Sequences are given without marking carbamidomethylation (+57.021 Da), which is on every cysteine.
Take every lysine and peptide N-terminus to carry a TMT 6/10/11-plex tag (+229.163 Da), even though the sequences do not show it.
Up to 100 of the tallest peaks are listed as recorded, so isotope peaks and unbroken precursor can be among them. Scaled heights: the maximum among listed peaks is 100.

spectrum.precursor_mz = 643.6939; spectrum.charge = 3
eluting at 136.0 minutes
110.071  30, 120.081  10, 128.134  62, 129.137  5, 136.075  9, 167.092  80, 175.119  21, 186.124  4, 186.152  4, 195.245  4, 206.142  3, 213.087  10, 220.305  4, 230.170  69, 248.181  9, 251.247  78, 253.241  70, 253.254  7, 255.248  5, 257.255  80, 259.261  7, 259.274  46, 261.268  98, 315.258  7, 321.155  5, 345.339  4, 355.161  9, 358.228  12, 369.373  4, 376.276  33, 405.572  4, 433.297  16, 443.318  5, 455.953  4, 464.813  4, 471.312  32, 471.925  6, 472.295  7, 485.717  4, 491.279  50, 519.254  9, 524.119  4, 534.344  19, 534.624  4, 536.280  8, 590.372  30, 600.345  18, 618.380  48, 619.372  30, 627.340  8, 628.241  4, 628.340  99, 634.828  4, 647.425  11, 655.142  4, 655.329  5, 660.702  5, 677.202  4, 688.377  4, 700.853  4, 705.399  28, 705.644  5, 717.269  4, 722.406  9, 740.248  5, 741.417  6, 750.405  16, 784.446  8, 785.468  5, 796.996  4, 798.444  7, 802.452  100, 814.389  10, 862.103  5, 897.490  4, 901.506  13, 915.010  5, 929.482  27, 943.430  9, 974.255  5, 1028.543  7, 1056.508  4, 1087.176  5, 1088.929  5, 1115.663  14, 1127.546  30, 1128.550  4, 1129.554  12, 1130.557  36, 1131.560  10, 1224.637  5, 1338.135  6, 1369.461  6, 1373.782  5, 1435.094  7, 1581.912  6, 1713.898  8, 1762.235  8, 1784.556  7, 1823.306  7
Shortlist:
- GFGHIGMVVPDVDK (secure, 99%)
Modified residues: only the fixed ones
Formula: C82[13C]8H143N19[15N]2O23S
Error: +0.2 ppm
Share of listed intensity explained: 36%
Bonds covered: 10 of 13
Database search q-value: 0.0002
Observed mass: 1928.060 Da
Residues the ladder does not order: G1-G3, V12-D13
Explained peaks:
m/z 110.071: imm(H)
m/z 120.081: imm(F)
m/z 128.134: reporter ion
m/z 129.137: reporter ion
m/z 230.170: whole tag
m/z 376.276: y1
m/z 491.279: b3
m/z 590.372: y3
m/z 600.345: a4
m/z 628.340: b4
m/z 688.377: y4-NH3
m/z 705.399: y4
m/z 741.417: b5
m/z 784.446: y5-H2O
m/z 798.444: b6
m/z 802.452: y5
m/z 901.506: y6
m/z 929.482: b7
m/z 1028.543: b8

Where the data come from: Species sampled: Mytilus galloprovincialis. Sample details: run type: fraction series; material: gills; mixed conditions: control, solvent control (acetone) and TDCPP 10 µg/L at 7 and 28 days; extract: high pH reversed-phase peptide fraction; fraction: fraction 6. The proteins underwent trypsin digestion. The instrument was LTQ Orbitrap Elite.